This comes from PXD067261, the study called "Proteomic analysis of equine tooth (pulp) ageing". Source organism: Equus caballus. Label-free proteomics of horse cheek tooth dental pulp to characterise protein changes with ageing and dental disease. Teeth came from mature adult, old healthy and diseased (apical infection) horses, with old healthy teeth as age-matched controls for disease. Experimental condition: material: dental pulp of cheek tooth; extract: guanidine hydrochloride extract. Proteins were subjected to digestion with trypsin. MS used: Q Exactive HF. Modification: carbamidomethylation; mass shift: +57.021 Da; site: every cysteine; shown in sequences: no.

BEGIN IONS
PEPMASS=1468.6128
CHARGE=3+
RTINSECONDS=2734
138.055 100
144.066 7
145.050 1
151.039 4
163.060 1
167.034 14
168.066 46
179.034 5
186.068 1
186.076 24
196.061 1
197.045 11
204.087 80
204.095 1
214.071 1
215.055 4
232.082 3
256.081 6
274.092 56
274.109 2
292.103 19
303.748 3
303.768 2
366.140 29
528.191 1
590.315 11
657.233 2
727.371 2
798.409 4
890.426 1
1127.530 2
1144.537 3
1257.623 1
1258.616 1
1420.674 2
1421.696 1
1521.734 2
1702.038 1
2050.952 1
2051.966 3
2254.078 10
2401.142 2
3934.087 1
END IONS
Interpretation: no confident match
Observed mass: 4402.817 Da